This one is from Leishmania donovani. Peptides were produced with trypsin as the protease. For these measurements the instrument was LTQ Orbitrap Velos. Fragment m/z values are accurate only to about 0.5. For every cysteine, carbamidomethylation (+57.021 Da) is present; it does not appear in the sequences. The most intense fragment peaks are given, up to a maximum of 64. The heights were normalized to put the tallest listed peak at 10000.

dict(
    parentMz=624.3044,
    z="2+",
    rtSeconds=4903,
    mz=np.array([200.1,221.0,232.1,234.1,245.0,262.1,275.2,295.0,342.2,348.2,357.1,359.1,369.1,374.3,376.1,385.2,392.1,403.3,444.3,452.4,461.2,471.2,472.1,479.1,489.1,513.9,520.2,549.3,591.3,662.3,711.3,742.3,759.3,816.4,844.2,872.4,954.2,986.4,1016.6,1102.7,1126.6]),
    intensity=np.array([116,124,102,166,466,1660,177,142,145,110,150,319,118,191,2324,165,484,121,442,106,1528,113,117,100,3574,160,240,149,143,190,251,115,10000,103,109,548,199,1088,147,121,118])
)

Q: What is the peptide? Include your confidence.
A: NFNIPAAQCGR, probability 99%

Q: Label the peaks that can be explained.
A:
ion	m/z
y2	232.1
b2-NH3	245.0
b2	262.1
b3-NH3	359.1
b3	376.1
y3	392.1
a4	461.2
b4	489.1
y4	520.2
b7-NH3	711.3
y7	759.3
y8	872.4
y9	986.4